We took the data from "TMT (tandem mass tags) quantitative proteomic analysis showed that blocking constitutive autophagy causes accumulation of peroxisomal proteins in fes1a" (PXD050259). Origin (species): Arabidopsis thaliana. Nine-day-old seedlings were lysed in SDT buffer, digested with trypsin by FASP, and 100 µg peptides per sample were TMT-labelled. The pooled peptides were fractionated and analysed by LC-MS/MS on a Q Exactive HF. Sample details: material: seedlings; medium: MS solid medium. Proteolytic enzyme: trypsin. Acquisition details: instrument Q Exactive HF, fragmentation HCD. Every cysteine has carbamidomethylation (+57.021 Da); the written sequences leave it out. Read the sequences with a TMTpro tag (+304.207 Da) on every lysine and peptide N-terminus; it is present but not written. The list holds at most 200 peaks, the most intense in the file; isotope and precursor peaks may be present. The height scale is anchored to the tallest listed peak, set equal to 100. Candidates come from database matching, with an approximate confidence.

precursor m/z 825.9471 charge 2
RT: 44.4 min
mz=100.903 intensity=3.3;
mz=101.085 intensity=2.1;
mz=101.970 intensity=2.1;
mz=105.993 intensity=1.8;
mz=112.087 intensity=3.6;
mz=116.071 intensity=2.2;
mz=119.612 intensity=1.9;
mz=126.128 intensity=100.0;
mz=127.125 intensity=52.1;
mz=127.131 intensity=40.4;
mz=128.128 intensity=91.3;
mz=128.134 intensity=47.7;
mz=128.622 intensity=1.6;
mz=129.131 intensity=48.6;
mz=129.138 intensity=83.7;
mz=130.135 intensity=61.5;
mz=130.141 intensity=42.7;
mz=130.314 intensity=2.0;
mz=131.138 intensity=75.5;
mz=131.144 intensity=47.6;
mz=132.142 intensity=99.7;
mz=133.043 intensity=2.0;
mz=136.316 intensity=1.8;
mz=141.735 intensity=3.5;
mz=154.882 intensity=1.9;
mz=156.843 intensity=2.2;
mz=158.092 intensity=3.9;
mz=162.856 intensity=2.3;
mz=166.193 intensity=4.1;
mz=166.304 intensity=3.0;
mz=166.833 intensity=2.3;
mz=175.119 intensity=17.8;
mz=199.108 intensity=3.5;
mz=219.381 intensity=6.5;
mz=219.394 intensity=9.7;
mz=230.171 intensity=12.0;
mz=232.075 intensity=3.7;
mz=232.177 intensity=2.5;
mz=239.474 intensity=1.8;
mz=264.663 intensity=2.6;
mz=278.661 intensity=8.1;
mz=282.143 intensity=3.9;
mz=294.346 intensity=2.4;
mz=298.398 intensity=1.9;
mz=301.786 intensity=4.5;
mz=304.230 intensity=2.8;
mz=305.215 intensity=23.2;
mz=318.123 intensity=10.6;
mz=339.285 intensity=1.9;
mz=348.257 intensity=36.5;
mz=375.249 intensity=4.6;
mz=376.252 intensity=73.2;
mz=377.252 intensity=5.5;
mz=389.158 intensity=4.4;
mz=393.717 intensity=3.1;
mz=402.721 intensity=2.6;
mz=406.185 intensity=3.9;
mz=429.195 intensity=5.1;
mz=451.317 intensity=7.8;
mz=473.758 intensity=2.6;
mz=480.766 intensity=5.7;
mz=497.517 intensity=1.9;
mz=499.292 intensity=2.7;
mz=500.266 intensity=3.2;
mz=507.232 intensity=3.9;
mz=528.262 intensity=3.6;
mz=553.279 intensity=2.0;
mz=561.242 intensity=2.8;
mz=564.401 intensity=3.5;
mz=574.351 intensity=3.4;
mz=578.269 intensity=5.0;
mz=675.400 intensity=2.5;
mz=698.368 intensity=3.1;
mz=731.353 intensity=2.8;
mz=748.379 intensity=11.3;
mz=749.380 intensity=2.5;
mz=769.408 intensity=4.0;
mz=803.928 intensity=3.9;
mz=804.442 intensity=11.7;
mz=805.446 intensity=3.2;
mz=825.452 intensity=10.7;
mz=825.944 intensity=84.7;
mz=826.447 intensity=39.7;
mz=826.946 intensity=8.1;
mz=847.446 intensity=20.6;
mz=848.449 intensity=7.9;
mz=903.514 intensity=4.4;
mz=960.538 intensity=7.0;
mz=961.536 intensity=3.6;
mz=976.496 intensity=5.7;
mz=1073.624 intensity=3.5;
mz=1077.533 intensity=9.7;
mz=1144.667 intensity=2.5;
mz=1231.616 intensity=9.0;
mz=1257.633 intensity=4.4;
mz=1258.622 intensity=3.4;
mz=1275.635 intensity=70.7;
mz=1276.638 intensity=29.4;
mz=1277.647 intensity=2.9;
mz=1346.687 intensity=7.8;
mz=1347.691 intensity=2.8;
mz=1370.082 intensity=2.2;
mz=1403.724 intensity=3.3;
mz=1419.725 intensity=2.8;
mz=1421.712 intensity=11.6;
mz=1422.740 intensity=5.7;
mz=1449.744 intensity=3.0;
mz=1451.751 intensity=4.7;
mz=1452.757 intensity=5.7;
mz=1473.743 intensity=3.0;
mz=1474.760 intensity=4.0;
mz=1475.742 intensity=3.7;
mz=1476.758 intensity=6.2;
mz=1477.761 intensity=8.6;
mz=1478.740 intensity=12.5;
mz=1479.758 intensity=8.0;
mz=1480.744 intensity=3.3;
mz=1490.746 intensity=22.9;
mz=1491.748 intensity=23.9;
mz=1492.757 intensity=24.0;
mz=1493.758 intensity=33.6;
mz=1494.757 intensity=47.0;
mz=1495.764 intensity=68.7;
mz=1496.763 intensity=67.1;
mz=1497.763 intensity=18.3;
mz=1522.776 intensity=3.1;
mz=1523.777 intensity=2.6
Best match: APTTEVGLATACR
Reliability: confident
Other contenders: none
PTMs: only the fixed ones
Elemental formula: C63[13C]7H120N18[15N]2O23S
Precursor mass error: +3.9 ppm
Matched intensity: 70%
Bonds covered: 10 of 12
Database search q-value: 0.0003
Neutral mass: 1649.880 Da
Order not fixed by the main ion series: P2-T3, A11-C12
Fragment matches:
112.087	imm(R-NH3)
126.128	tag reporter
127.125	tag reporter
127.131	tag reporter
128.128	tag reporter
128.134	tag reporter
129.131	tag reporter
129.138	tag reporter
130.135	tag reporter
130.141	tag reporter
131.138	tag reporter
131.144	tag reporter
132.142	tag reporter
133.043	imm(C(cam))
158.092	y1-NH3+
175.119	y1+
305.215	tag ion
318.123	y2-NH3+
348.257	a1+
376.252	b1+
377.252	b1+ iso1
389.158	y3-NH3+
406.185	y3+
429.195	internal-PTTE
507.232	y4+
561.242	y5-NH3+
574.351	b3+
578.269	y5+
675.400	b4+
731.353	y7-NH3+
748.379	y7+
749.380	y7+ iso1
804.442	b5+
805.446	b5+ iso1
825.944	p++
826.447	p++ iso1
826.946	p++ iso2
847.446	y8+
848.449	y8+ iso1
903.514	b6+
960.538	b7+
961.536	b7+ iso1
976.496	y9+
1073.624	b8+
1077.533	y10+
1144.667	b9+
1257.633	y12-H2O+
1275.635	y12+
1276.638	y12+ iso1
1277.647	y12+ iso2
1476.758	b12+
1477.761	b12+ iso1